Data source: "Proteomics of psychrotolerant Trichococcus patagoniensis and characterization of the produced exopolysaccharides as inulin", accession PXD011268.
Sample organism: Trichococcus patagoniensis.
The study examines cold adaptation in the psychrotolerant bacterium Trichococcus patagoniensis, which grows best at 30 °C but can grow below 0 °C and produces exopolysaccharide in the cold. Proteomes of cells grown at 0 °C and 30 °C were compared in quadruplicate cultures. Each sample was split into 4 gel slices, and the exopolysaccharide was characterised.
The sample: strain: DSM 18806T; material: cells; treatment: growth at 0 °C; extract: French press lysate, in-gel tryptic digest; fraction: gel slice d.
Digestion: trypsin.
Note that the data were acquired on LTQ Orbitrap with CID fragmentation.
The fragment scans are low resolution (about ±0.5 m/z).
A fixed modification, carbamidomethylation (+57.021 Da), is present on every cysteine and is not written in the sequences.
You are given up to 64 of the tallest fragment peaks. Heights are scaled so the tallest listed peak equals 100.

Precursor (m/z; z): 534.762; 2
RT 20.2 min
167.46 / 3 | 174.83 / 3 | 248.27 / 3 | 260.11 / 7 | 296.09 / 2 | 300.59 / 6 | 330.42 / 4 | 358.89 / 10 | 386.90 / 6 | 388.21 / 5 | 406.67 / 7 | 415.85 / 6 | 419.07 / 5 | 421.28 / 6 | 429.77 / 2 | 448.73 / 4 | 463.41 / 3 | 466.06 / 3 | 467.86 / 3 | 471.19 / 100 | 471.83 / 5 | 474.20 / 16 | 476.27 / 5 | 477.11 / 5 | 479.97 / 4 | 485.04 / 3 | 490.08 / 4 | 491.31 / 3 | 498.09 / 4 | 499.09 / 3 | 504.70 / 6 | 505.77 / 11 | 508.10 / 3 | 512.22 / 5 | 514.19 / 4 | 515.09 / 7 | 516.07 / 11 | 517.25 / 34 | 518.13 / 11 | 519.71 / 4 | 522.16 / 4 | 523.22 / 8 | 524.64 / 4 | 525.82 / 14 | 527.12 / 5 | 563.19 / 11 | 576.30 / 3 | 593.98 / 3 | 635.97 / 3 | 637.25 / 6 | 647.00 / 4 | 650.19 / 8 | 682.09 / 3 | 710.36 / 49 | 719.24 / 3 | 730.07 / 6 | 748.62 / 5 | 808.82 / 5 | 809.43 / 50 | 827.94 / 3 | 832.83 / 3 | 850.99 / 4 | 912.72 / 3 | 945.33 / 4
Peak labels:
419.07  y4
710.36  y7 +FGS
809.43  y8 +V
260.11  b2 +MQ
358.89  b3 +V
650.19  b6 +FGS
719.24  b7-H2O
563.19  y6 or b5
525.82  prec-H2O 2+
Proposed peptides: {"MQVFGSSNKA": 0.99}
Theoretical neutral mass: 1067.5070 Da
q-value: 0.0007
Protein's organism: Trichococcus patagoniensis
Precursor neutral mass: 1067.509 Da